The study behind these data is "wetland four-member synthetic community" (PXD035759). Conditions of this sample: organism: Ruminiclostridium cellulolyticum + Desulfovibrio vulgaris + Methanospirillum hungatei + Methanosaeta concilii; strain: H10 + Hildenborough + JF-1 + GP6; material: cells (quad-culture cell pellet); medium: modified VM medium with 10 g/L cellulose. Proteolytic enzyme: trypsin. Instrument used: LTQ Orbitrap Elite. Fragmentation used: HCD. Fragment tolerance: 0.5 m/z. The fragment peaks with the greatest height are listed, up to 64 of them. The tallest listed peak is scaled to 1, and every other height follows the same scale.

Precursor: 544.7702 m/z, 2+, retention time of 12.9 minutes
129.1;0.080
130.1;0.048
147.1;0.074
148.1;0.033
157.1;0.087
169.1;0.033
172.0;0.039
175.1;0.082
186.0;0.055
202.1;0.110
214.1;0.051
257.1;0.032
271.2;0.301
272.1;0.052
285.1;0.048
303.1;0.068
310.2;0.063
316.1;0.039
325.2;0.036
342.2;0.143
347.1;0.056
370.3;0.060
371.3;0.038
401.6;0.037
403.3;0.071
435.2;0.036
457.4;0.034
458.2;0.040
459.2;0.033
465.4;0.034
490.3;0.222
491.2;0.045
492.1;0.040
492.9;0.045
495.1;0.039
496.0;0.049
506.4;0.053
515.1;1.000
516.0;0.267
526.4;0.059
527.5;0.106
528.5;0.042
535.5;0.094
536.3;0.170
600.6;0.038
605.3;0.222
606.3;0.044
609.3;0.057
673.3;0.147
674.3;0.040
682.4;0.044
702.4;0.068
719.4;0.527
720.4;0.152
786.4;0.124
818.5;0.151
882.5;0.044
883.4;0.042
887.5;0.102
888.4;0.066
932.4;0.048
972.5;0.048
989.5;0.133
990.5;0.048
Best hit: VGNVNDSLDR
Posterior probability: 0.99
Modified residues: none; Molecular formula: C43H73N15O18; Monoisotopic mass: 1087.5258 Da; Mass error: +0.0 ppm; Explained intensity: 40%; Bonds covered: 8 of 9; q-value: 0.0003; Source protein: Phage shock protein A, PspA (Ccel_0025, B8I3T6); Protein positions: 168-177; Precursor neutral mass: 1087.526 Da; Residues whose order the peaks leave open: L8-D9
Assigned peaks: 175.1 = y1, 403.3 = y3, 490.3 = y4, 605.3 = y5, 719.4 = y6, 818.5 = y7, 932.4 = y8, 989.5 = y9, 157.1 = b2, 271.2 = b3, 370.3 = b4, 702.4 = y6-NH3, 972.5 = y9-NH3, 129.1 = a2, 342.2 = a4, 491.2 = y4 isotope, 606.3 = y5 isotope, 720.4 = y6 isotope, 990.5 = y9 isotope